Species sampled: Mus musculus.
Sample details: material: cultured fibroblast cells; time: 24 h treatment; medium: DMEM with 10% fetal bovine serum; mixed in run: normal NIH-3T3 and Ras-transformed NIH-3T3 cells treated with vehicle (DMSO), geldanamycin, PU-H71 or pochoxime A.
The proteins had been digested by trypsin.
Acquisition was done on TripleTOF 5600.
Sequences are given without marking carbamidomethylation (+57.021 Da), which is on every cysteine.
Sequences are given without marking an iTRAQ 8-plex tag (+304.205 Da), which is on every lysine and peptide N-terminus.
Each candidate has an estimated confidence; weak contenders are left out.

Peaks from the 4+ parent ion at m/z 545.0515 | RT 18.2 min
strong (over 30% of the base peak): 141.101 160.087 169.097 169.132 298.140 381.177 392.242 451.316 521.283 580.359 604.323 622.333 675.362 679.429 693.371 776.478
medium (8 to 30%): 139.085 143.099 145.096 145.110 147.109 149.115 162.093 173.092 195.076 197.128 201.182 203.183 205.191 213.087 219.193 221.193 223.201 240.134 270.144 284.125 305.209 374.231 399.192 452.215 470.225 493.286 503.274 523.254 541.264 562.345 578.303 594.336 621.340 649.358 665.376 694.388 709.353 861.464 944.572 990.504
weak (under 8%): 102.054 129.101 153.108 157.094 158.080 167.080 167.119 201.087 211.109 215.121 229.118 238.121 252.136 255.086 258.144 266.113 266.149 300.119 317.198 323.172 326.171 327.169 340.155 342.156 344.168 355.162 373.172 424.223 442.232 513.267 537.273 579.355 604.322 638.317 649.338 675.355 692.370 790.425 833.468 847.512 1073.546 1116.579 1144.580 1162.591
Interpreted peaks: y(1) 451.316 | y(2) 580.359 | y(3) 679.429 | y(4) 776.478 | y(5) 847.512 | y(6) 944.572 | y(11)(2+) 694.388 | b(1) 392.242 | b(2) 521.283 | b(3) 622.333 | b(4) 693.371 | b(5) 790.425 | b(6) 861.464 | b(7) 990.504 | b(9) 1162.591 | y(2)-18 562.345 | b(2)-18 503.274 | b(3)-18 604.323 | b(4)-18 675.362 | b(8)-18 1073.546 | b(9)-18 1144.580 | a(2) 493.286 | a(3) 594.336 | a(4) 665.376 | a(6) 833.468 | AP-28 internal 141.101 | TA-28 internal 145.096 | AP internal 169.097 | PV-28 internal 169.132 | TA internal 173.092 | PV internal 197.128 | AE internal 201.087 | VE-18 internal 211.109 | VE internal 229.118 | APA internal 240.134 | TAP-18 internal 252.136 | PAP internal 266.149 | TAP internal 270.144 | PAE internal 298.140 | PVE internal 326.171 | AETA internal 373.172 | PAETA internal 470.225 | PAETAA internal 541.264 | imm. E 102.054
Proposed peptide: SETAPAETAAPAPVEK - 99%
Modified residues: only the fixed ones
Explained intensity: 63%
Residues whose order the peaks leave open: T8-A9